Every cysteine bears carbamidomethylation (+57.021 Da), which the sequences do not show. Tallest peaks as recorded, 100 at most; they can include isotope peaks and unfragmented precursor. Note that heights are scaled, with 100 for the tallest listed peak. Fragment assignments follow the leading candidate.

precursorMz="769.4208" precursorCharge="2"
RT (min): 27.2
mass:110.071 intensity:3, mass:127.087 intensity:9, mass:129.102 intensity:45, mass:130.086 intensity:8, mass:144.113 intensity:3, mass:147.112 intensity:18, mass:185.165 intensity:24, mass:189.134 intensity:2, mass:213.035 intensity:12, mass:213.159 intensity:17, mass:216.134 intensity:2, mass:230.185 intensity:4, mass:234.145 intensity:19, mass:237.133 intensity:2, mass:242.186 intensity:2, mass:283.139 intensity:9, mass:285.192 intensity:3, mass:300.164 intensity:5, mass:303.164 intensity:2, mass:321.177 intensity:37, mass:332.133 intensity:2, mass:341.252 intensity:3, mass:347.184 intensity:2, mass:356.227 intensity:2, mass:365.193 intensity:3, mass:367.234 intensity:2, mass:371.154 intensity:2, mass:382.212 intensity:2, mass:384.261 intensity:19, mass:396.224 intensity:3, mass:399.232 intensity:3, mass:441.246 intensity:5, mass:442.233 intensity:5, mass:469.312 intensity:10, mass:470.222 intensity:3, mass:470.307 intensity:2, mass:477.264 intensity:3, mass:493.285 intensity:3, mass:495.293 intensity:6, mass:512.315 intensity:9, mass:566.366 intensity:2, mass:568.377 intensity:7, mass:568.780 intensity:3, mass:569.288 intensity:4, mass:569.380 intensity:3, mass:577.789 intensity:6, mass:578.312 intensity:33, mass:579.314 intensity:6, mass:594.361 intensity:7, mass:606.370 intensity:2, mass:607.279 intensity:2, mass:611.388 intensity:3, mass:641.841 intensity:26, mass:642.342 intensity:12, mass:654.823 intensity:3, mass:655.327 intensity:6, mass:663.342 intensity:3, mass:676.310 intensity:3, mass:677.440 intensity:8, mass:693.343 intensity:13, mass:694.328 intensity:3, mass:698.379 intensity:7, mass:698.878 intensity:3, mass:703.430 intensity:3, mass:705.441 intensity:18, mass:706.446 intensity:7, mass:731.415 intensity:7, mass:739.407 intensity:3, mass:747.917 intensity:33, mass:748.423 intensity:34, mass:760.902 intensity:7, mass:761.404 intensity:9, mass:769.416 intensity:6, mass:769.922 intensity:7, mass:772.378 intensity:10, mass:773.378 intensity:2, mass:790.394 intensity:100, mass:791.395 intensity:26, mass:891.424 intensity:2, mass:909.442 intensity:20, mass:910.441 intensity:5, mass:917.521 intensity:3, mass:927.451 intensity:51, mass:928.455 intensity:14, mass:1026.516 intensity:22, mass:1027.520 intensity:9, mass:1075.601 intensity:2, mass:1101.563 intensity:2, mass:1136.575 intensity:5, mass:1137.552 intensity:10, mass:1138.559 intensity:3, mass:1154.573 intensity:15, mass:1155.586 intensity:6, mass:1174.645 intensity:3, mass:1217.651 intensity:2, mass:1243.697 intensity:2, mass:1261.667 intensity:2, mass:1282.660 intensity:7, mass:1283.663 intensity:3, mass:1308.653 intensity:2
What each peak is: 110.071: Imm-H, 129.102: y(1)-H2O, 130.086: y(1)-NH3, 147.112: y(1), 185.165: a(2), 213.159: b(2), 216.134: y(2)-H2O, 234.145: y(2), 237.133: internal VH, 285.192: internal LK[+43.0058], 300.164: internal K[+43.0058]Q, 303.164: y(3)-H2O, 321.177: y(3), 365.193: internal QVH, 367.234: b(3)-NH3, 371.154: internal PDTG, 384.261: b(3), 399.232: internal K[+43.0058]QV, 470.222: internal PDTGV, 477.264: y(5), 495.293: b(4)-NH3, 512.315: b(4), 568.780: y(11)-H2O^2, 569.288: y(11)-NH3^2, 577.789: y(11)^2, 578.312: y(6), 579.314: y(6) M+1, 594.361: b(5)-NH3, 611.388: b(5), 654.823: y(12)-NH3^2, 663.342: y(12)^2, 676.310: y(7)-NH3, 693.343: y(7), 731.415: b(6)-NH3, 760.902: parent-NH3^2, 761.404: parent-NH3^2 M+1, 769.416: parent^2, 769.922: parent^2 M+1, 772.378: y(8)-H2O, 773.378: y(8)-H2O M+1, 790.394: y(8), 791.395: y(8) M+1, 909.442: y(9)-H2O, 910.441: y(9)-H2O M+1, 927.451: y(9), 928.455: y(9) M+1, 1026.516: y(10), 1027.520: y(10) M+1, 1101.563: b(10)-NH3, 1136.575: y(11)-H2O, 1137.552: y(11)-NH3, 1138.559: y(11)-NH3 M+1, 1154.573: y(11), 1155.586: y(11) M+1, 1217.651: b(11), 1308.653: y(12)-NH3
Call: VLK[+43.0058]QVHPDTGVSSK
Match confidence: fairly high, 85%
Mods: carbamylation on K3 | Calculated monoisotopic mass: 1536.8260 Da | Precursor mass error: +0.7 ppm | Neutral mass: 1536.827 Da | Order not shown by the fragments: V1-L2, G10-V11

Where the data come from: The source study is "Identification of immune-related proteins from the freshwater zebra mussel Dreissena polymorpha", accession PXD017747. Sample: Dreissena polymorpha. Digestion was done with trypsin. Run on Q Exactive HF.